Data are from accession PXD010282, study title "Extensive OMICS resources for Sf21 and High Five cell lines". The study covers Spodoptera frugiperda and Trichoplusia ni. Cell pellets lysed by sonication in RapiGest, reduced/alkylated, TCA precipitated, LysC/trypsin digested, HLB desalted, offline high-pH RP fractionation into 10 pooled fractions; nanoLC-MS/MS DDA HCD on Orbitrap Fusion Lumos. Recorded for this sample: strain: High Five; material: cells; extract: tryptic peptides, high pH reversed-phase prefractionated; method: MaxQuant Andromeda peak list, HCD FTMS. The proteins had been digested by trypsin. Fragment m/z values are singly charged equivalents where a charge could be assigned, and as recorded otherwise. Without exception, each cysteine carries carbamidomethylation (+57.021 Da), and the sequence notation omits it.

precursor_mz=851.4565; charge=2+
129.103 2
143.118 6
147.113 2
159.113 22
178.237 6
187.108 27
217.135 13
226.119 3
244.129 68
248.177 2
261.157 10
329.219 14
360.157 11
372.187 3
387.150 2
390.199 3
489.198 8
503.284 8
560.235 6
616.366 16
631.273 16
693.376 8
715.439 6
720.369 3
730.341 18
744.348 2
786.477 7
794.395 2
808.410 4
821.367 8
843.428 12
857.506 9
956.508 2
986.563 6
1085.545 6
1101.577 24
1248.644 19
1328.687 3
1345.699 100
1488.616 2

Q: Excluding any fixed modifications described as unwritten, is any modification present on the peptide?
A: No, nothing to report.

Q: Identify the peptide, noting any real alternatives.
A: SVGLPFDEAAVLLENK
Assignment confidence: 99%

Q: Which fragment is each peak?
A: 147.11 [y1], 261.16 [y2], 390.20 [y3], 503.28 [y4], 616.37 [y5], 715.44 [y6], 786.48 [y7], 857.51 [y8], 986.56 [y9], 1101.58 [y10], 1248.64 [y11], 1345.70 [y12], 187.11 [b2], 244.13 [b3], 129.10 [y1-18], 372.19 [y3-18], 1328.69 [y12-17], 226.12 [b3-18], 159.11 [a2], 360.16 [PFD internal], 387.15 [DEAA internal], 489.20 [PFDE internal], 560.24 [PFDEA internal], 631.27 [PFDEAA internal]

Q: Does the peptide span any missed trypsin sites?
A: No missed sites.

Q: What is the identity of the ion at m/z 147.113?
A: That's y1 at m/z 147.113, in other words the last residue (K), charge 1+.

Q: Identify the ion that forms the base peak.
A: The identity of the m/z 1345.699 peak is y12: the last 12 residues (PFDEAAVLLENK), charge 1+.